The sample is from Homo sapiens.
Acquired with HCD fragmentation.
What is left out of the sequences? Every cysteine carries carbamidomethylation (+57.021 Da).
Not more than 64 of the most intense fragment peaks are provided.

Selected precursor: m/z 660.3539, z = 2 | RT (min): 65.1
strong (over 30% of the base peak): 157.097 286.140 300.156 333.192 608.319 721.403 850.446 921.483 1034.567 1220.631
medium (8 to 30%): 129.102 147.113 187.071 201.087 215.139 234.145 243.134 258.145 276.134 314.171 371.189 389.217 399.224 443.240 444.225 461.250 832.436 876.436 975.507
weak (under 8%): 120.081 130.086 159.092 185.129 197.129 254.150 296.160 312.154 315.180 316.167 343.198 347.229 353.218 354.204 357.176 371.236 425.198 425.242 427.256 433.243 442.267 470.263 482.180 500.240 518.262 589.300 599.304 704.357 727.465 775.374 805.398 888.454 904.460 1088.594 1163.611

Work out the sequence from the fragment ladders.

The precursor's neutral mass is 1318.693 Da, given m/z 660.3539 and charge 2+.

y ions read from the C-terminal end; the starting point is water plus a proton (19.018):
y1 147.113: +128.095 = K
y2 333.192: +186.079 = W
y3 461.250: +128.058 = Q
y4 608.319: +147.069 = F
y5 721.403: +113.084 = L/I
y6 850.446: +129.043 = E
y7 921.483: +71.037 = A
y8 1034.567: +113.084 = L/I
y9 1163.611: +129.044 = E
y10 1220.631: +57.020 = G
Difference between MH+ and the last y ion: 99.07 = V

b ladder as read from the N-terminus, with a proton (1.007) as the base:
b? 157.097: +156.090 = a gap (could be R, or G + V, in either order)
b? 286.140: +129.043 = E
b? 399.224: +113.084 = L/I
b? 470.263: +71.039 = A
b? 599.304: +129.041 = E

Peptide: VGELAELFQWK | calculated mass: 1318.692 Da. The mass differences alone cannot distinguish L from I.

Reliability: very high
Assigned peaks:
y1	147.11
y2	333.19
y3	461.25
y4	608.32
y5	721.40
y6	850.45
y7	921.48
y8	1034.57
y9	1163.61
y10	1220.63
b2	157.10
b3	286.14
b4	399.22
b5	470.26
b6	599.30
y1-NH3	130.09
y2-H2O	315.18
y2-NH3	316.17
y3-H2O	443.24
y3-NH3	444.23
y6-H2O	832.44
y7-NH3	904.46
a2	129.10
a3	258.15
a5	442.27
internal LA	185.13
internal GE	187.07
internal AE	201.09
internal EL-CO	215.14
internal EL	243.13
internal FQ	276.13
internal ELA-H2O	296.16
internal GEL	300.16
internal ELA	314.17
internal LFQ	389.22
internal LAEL	427.26
internal ELFQ	518.26
F immonium	120.08
W immonium	159.09